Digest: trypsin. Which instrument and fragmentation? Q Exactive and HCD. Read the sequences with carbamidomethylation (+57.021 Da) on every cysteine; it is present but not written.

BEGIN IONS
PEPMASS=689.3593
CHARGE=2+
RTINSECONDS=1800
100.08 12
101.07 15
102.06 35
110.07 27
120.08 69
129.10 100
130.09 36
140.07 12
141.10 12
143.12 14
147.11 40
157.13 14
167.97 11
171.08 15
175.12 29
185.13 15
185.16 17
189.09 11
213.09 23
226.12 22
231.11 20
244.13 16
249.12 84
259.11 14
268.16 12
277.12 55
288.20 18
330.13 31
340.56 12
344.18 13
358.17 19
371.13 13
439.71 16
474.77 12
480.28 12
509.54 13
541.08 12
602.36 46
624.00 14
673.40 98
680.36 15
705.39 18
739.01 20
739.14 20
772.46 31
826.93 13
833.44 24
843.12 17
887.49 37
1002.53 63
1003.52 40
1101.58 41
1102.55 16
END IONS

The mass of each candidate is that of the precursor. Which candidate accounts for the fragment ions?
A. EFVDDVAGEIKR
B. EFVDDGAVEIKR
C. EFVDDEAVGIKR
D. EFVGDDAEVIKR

Selected: A, EFVDDVAGEIKR. The number of matched b and y ions is 8 for A, 6 for B, 6 for C and 4 for D.

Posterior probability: 0.99
Peak labels: 673.40 [y6], 249.12 [a2], 120.08 [imm(F)], 1002.53 [y9], 277.12 [b2], 602.36 [y5], 1101.58 [y10], 887.49 [y8], 102.06 [a1], 330.13 [int VDD], 772.46 [y7], 175.12 [y1], 358.17 [b3-H2O], 680.36 [parent-H2O++], 259.11 [b2-H2O]